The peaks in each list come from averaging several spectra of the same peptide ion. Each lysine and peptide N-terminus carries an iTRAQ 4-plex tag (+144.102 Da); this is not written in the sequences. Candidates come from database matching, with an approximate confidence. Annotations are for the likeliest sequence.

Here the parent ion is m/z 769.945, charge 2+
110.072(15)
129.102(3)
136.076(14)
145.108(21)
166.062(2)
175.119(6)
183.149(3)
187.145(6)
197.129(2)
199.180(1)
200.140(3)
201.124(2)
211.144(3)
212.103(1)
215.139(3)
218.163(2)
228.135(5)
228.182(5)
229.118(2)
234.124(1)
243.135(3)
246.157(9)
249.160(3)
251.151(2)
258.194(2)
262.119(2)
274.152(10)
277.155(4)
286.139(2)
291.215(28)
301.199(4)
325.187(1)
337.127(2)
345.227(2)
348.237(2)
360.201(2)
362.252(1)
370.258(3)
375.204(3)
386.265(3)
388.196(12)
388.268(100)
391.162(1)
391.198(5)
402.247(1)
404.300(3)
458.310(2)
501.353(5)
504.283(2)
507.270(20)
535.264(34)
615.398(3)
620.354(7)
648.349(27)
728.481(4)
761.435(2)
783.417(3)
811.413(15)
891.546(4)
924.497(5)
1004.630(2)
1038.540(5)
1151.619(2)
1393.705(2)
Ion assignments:
- 291.215: y1 +K
- 388.268: y2 +P
- 501.353: y3 +I
- 615.398: y4 +N
- 728.481: y5 +L
- 891.546: y6 +Y
- 1004.630: y7 +L
- 274.152: b1 +E
- 388.196: b2 +N
- 535.264: b3 +F
- 648.349: b4 +L
- 811.413: b5 +Y
- 924.497: b6 +L
- 1038.540: b7 +N
- 1151.619: b8 +I
- 370.258: y2-H2O
- 246.157: a1
- 360.201: a2
- 507.270: a3
- 620.354: a4
- 783.417: a5
- 761.435: precursor-NH3++
- 183.149: int(IP-CO)
- 200.140: int(LN-CO)
- 211.144: int(IP)
- 228.135: int(LN)
- 234.124: int(NF-CO)
- 249.160: int(LY-CO)
- 262.119: int(NF)
- 277.155: int(LY)
- 325.187: int(NIP)
- 375.204: int(NFL)
- 391.198: int(YLN)
- 504.283: int(LYLN)
- 136.076: imm Y
- 145.108: intact tag
Best hit: ENFLYLNIPK - high, 99%
Modifications: only the fixed ones; Theoretical neutral mass: 1537.8748 Da; Explained intensity: 82%; Backbone bonds with an ion: 9 of 9; Order taken from the database: none

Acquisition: Sample organism: Plasmodium falciparum. Ion dissociation was performed by HCD.